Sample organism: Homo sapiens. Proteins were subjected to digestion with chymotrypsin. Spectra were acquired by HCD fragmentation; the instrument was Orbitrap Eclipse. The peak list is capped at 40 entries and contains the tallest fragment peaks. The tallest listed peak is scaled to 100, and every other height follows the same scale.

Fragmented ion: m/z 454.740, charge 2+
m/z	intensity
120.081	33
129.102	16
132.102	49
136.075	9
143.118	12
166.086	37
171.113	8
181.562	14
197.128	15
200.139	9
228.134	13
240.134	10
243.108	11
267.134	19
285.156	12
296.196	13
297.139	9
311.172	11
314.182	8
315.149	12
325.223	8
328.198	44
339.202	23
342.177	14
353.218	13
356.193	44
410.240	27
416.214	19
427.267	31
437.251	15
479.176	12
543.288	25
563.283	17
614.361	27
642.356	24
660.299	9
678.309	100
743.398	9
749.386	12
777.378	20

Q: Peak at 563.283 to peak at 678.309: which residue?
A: The observed gap, 115.026, agrees with the residue mass of aspartate (D), 115.027.

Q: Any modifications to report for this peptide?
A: None.

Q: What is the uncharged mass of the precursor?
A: The neutral mass is 907.465 Da, from (m/z − 1.00728) × 2.

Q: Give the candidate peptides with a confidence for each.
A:
1. KATDFDVL | near certain, 99%

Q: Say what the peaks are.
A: 132.102 y1 +L, 200.139 b2 +KA, 416.214 b4 +TD, 563.283 b5 +F, 678.309 b6 +D, 777.378 b7 +V, 660.299 b6-H2O, 749.386 a7, 479.176 int. TDFD, 120.081 immonium F

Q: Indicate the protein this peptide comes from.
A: Phosphatidylinositol-3-phosphatase SAC1 (SACM1L, Q9NTJ5), residues 91 to 98.

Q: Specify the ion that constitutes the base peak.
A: Peak m/z 678.309 -> b6: the first 6 residues (KATDFD), charge 1+.

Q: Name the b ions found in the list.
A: b2, b4, b5, b6 and b7.